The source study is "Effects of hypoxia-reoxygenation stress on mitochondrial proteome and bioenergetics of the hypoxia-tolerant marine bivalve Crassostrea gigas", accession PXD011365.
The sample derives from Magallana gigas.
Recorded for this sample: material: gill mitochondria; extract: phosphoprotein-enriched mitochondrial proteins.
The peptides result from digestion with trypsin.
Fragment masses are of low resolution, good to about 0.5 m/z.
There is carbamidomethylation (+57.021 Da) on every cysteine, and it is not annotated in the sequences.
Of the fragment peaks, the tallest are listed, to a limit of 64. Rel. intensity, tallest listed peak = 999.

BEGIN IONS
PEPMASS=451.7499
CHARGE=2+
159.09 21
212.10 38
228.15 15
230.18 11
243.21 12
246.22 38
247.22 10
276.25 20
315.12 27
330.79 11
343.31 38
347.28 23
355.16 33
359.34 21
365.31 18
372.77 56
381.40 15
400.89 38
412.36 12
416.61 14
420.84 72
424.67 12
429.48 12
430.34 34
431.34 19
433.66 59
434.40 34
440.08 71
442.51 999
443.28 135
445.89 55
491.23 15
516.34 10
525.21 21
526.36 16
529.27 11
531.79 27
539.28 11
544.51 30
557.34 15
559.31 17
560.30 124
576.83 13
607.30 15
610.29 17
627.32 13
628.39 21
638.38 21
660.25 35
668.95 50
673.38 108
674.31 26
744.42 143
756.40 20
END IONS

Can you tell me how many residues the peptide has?
The peptide has 9 residues.

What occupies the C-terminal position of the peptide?
K, that is, lysine.

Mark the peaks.
347.28 y3 +AEK; 560.30 y5 +NV; 673.38 y6 +L; 744.42 y7 +A; 372.77 y7^2; 159.09 b2 +GT; 343.31 b4 +AL; 212.10 b3-H2O; 442.51 parent-H2O^2; 674.31 y6 iso1

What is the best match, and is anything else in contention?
{"GTALNVAEK": "very strong, 99%"}